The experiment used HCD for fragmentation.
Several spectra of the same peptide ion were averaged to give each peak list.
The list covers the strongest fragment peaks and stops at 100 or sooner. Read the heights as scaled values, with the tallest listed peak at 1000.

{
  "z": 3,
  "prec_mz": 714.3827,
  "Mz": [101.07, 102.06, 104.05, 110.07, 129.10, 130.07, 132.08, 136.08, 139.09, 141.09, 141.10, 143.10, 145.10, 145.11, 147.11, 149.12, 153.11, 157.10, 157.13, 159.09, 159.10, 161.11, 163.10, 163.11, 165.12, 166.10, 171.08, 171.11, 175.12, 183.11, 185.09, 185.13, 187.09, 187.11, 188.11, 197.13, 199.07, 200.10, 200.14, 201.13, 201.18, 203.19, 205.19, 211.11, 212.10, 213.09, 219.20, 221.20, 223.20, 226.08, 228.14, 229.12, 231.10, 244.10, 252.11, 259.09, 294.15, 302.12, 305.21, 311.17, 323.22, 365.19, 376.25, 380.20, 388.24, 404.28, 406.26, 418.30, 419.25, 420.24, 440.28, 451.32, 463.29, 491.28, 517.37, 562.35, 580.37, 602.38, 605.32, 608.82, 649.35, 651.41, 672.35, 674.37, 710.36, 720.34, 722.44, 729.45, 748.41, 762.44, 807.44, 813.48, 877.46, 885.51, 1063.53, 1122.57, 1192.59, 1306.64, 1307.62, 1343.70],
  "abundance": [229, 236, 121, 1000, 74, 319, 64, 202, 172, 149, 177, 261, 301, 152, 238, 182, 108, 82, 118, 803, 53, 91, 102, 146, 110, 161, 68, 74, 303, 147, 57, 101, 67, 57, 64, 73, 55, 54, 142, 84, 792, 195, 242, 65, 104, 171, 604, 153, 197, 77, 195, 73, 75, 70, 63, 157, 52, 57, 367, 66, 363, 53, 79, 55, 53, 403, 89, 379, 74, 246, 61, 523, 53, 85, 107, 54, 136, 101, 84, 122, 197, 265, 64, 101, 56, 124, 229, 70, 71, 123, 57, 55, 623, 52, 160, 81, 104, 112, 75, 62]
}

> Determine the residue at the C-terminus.
Lysine, i.e. K.

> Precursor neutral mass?
The expression (m/z − 1.00728) × 3 evaluates to 2140.126 Da.

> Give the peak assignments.
451.32 = y1; 580.37 = y2; 651.41 = y3; 722.44 = y4; 406.26 = b1; 463.29 = b2; 649.35 = b4; 762.44 = b5; 877.46 = b6; 1063.53 = b7; 1192.59 = b8; 1306.64 = b9; 562.35 = y2-H2O; 226.08 = GGE-H2O internal; 244.10 = GGE internal; 102.06 = Imm-E; 159.09 = Imm-W; 305.21 = whole tag; 1307.62 = b9 isotope

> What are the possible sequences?
  [+304.2054]-TGGELDWENLAAEK[+304.2054], 99%